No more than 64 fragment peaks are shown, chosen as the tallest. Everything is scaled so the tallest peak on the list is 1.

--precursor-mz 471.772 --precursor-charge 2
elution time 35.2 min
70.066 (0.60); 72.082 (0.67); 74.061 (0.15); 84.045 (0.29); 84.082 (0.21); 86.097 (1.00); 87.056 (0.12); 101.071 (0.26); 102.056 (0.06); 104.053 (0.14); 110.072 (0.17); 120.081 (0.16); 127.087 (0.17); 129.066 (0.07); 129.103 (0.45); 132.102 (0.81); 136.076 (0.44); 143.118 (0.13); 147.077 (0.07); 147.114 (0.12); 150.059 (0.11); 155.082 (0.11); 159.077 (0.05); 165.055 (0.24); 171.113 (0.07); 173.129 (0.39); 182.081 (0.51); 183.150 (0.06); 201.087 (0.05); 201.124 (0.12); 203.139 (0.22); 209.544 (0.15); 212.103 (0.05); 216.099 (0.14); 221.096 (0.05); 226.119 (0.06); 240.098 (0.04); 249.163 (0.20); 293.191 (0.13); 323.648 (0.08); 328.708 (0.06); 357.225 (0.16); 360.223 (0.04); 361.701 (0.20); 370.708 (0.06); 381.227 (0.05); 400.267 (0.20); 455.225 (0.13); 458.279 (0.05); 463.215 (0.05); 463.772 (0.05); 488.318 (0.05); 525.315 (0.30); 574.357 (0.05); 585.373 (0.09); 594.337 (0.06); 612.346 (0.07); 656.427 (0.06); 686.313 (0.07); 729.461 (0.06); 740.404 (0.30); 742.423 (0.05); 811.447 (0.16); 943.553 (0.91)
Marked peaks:
* 132.102 = y1 +L
* 203.139 = y2 +A
* 742.423 = y7
* 201.124 = b2 +TV
* 357.225 = b3 +R
* 612.346 = b6 +PGT
* 740.404 = b7 +Q
* 370.708 = b7 2+
* 811.447 = b8 +A
* 594.337 = b6-H2O
* 361.701 = b7-H2O 2+
* 74.061 = a1
* 173.129 = a2
* 127.087 = PG-CO internal
* 155.082 = PG internal
* 159.077 = GT internal
* 455.225 = PGTQA internal
* 70.066 = P immonium
* 72.082 = V immonium
* 84.045 = Q-NH3 immonium
* 86.097 = L/I immonium
* 101.071 = Q immonium
Top hit: TVRPGTQAL
Certainty: firm
Lower-ranked matches: none
Chemical formula: C40H71N13O13; Monoisotopic mass: 941.5294 Da; Share of listed intensity explained: 50%; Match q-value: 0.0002; Protein: ABC-type oligopeptide transporter ABCB9 (ABCB9, Q9NP78); Position in protein: 139-147; Order not fixed by the main ion series: T1-V2, P4-T6

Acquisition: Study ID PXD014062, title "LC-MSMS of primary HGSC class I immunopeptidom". Organism of origin: Homo sapiens. Sample conditions: material: ovarian tumor tissue; clinical group: high-grade serous ovarian carcinoma; extract: MHC class I immunoprecipitated peptides (W6/32). Which protease was used? None; the peptides were measured undigested. Instrument = Q Exactive HF.